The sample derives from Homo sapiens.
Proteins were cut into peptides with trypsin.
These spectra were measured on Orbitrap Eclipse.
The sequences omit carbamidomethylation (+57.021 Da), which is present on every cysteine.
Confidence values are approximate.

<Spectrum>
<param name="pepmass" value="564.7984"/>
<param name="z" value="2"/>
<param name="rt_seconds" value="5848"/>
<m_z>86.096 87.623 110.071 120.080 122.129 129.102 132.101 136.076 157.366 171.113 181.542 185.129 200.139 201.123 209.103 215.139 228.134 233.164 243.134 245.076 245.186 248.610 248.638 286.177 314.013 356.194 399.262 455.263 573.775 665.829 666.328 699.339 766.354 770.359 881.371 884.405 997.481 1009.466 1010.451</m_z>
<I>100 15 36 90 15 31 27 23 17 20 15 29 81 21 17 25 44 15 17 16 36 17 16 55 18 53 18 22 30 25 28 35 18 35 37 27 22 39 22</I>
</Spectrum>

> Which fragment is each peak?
{"132.101": "y1", "245.186": "y2", "228.134": "b2", "356.194": "b3", "455.263": "b4", "699.339": "b6", "770.359": "b7", "884.405": "b8", "997.481": "b9", "200.139": "a2", "86.096": "Imm-L/I"}

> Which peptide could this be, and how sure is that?
  NIQVDEANLL, probability 99%

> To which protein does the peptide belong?
Ubiquitin-conjugating enzyme E2 L3 (UBE2L3, P68036), residues 24 to 33 (not unique: other genes encoding it, 1).